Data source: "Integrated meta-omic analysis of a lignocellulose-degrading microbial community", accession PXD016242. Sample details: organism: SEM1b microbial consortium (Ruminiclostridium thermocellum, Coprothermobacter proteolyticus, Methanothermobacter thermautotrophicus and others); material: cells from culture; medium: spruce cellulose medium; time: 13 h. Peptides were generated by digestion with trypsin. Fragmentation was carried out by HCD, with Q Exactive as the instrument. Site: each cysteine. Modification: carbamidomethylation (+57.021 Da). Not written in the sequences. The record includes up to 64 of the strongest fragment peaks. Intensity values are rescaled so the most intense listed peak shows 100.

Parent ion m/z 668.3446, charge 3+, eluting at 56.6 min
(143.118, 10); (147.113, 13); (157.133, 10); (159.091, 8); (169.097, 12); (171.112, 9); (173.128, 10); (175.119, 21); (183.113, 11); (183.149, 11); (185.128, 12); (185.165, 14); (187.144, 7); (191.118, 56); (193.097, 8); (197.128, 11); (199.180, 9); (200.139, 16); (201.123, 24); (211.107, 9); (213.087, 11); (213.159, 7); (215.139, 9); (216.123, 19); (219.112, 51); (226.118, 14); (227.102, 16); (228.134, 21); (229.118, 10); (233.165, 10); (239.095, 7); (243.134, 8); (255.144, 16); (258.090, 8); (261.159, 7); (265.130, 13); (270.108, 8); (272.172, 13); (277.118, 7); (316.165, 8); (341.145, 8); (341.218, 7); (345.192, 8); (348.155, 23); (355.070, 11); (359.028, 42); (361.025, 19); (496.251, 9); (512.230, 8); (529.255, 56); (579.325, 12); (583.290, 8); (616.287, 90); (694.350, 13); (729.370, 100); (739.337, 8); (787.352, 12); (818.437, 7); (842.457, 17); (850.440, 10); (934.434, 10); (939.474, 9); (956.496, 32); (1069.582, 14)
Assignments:
y1 +R	175.119
y2 +P	272.172
y4 +PC	529.255
y4++	265.130
y5 +S	616.287
y6 +L	729.370
y7 +I	842.457
y8 +N	956.496
y9 +I	1069.582
b2 +AF	219.112
b3 +E	348.155
b9	934.434
y2-NH3	255.144
y4-NH3	512.230
y8-NH3	939.474
a2	191.118
int PA	169.097
int LS-CO	173.128
int LS-H2O	183.113
int IN-CO	200.139
int LS	201.123
int EV-H2O	211.107
int GPA	226.118
int IN	228.134
int EV	229.118
int FI-CO	233.165
int PC	258.090
int FI	261.159
int DGP	270.108
int FE	277.118
int PAF	316.165
int DGPA	341.145
int INI	341.218
What it could be:
1. AFEVDGPAFINILSPCPR (90%)
Precursor mass error: +6.9 ppm; Backbone bonds with an ion: 10 of 17; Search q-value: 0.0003; Measured neutral mass: 2002.012 Da